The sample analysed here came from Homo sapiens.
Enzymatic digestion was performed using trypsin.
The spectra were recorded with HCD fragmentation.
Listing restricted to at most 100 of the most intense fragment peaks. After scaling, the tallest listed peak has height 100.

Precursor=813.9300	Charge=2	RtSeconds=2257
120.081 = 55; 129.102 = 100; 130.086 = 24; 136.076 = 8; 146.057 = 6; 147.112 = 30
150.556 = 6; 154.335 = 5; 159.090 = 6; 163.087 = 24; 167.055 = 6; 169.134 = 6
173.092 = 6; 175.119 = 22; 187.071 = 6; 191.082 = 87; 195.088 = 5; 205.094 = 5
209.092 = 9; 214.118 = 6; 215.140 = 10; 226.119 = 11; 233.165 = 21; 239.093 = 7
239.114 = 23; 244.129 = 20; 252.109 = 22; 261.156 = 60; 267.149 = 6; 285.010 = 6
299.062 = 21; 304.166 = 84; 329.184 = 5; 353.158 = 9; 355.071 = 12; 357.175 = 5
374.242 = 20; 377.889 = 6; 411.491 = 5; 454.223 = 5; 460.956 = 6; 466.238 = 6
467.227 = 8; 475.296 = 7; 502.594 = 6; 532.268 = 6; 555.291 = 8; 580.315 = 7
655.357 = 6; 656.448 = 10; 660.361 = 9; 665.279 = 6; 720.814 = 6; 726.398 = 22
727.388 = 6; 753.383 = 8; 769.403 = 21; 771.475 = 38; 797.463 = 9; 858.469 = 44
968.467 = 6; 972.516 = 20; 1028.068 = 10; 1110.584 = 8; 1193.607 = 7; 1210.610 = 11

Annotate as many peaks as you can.
120.081,imm(F)
129.102,y1-H2O
130.086,y1-NH3
147.112,y1
163.087,a1
173.092,int(AT)
191.082,b1
215.140,int(IT)
239.114,int(TH)
244.129,y2-NH3
252.109,int(HN)
261.156,y2
304.166,b2
329.184,int(TLN)
353.158,int(THN)
374.242,y3
466.238,int(ITHN)
475.296,y4
532.268,b9-H2O++
555.291,y10++
655.357,b5
660.361,y6
769.403,b6
858.469,y8
972.516,y9
1193.607,y11-NH3
1210.610,y11

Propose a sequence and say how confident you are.
(+43.01)-FLITHNPTNATLNK
Match confidence: high, 99%
Other candidates: none found